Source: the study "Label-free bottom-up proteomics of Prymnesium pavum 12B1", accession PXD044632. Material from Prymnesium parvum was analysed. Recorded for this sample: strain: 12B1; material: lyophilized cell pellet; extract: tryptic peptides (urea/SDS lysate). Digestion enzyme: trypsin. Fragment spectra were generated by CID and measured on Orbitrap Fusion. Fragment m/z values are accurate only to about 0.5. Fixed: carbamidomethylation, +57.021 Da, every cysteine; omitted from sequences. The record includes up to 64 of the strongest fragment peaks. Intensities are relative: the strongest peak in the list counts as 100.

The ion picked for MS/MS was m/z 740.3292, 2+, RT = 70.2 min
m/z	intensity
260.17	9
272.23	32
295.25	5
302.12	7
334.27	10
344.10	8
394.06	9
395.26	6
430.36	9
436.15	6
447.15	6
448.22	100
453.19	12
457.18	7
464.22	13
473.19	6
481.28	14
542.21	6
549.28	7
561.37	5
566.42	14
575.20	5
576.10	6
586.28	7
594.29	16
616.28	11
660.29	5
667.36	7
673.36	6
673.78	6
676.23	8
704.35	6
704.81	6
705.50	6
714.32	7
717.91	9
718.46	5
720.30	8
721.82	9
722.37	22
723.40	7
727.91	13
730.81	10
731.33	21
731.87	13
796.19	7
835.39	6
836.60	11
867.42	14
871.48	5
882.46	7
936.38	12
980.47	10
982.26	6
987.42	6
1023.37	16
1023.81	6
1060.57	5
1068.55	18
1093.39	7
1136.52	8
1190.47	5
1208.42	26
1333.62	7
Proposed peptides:
  VDEISTDFDADPR (confidence 0.99)
Modifications: none
Chemical formula: C62H94N16O26
Calculated mass: 1478.6525 Da
Mass error: -5.9 ppm
Matched intensity: 23%
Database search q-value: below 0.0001
Observed mass: 1478.644 Da
Order not fixed by the main ion series: V1-E3, F8-A10, P12-R13
Ion assignments:
260.17	9	?
272.23	32	y2
295.25	5	?
302.12	7	?
334.27	10	?
344.10	8	b3
394.06	9	?
395.26	6	?
430.36	9	?
436.15	6	?
447.15	6	?
448.22	100	?
453.19	12	?
457.18	7	b4
464.22	13	?
473.19	6	?
481.28	14	?
542.21	6	?
549.28	7	?
561.37	5	?
566.42	14	?
575.20	5	?
576.10	6	?
586.28	7	?
594.29	16	?
616.28	11	?
660.29	5	?
667.36	7	?
673.36	6	?
673.78	6	?
676.23	8	?
704.35	6	?
704.81	6	?
705.50	6	?
714.32	7	?
717.91	9	?
718.46	5	?
720.30	8	y6
721.82	9	?
722.37	22	?
723.40	7	?
727.91	13	?
730.81	10	?
731.33	21	parent-18^2
731.87	13	?
796.19	7	?
835.39	6	y7
836.60	11	?
867.42	14	?
871.48	5	?
882.46	7	?
936.38	12	y8
980.47	10	?
982.26	6	?
987.42	6	?
1023.37	16	y9
1023.81	6	?
1060.57	5	?
1068.55	18	?
1093.39	7	b10
1136.52	8	y10
1190.47	5	b11-18
1208.42	26	b11
1333.62	7	?